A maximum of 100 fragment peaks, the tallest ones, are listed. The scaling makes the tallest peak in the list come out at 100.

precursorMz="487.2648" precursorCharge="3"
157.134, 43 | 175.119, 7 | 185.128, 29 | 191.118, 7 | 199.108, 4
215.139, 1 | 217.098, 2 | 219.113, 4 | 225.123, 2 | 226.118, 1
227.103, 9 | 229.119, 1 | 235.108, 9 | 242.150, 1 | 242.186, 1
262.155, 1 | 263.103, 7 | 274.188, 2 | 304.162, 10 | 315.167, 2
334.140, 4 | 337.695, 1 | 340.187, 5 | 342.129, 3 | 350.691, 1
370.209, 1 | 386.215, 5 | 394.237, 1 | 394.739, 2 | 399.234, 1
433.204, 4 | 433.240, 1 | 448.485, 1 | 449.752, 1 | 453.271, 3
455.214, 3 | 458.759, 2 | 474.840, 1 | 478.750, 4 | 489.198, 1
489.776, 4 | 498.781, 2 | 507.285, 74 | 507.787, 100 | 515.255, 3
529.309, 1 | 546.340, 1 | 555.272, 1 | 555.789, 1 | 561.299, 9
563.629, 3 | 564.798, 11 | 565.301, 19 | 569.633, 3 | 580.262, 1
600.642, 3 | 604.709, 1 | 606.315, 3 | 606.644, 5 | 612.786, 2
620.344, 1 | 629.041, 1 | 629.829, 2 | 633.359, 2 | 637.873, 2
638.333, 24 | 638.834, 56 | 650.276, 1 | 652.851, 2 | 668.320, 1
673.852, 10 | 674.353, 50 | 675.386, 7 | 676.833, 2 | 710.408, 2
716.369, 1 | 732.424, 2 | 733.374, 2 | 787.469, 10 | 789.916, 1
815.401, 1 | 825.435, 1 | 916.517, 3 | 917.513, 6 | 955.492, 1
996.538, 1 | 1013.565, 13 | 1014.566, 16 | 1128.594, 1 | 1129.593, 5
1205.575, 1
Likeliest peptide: LAFDPELLKEER (0.99)
Modified residues: none
Formula: C66H106N16O21
Monoisotopic mass: 1458.7718 Da
Matched intensity: 44%
Bond coverage: 11 of 11
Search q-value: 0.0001
Protein: ENTH domain-containing protein (TGME49_214180, S8EZH1)
Neutral mass: 1458.773 Da
Order not shown by the fragments: none
Labelled peaks: 157.13 (a2), 175.12 (y1), 185.13 (b2), 304.16 (y2), 334.14 (internal-AFD), 337.70 (y5++), 340.19 (internal-PEL), 342.13 (internal-DPE), 394.24 (y6++), 433.20 (y3), 449.75 (y7-H2O++), 453.27 (internal-PELL), 455.21 (internal-DPEL), 458.76 (y7++), 489.20 (internal-FDPE), 507.29 (y8++), 555.79 (y9-H2O++), 561.30 (y4), 564.80 (y9++), 638.33 (y10++), 673.85 (y11++), 710.41 (internal-PELLKE), 787.47 (y6), 916.52 (y7), 996.54 (y8-NH3), 1013.57 (y8), 1014.57 (y8 isotope), 1128.59 (y9)

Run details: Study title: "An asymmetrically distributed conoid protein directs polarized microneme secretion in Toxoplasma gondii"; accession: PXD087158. Sampled organism(s): Toxoplasma gondii ME49. Proximity-labelling proteomics in Toxoplasma gondii to map protein neighbourhoods of the inner conoid. CF5-TurboID samples were compared with cytosolic TurboID controls, and N- and C-terminal ICAT TurboID fusions were compared with matching controls, with two to three biological replicates each. The sample: extract: streptavidin enrichment of biotinylated proteins, in-gel tryptic digest. Digestion enzyme: trypsin.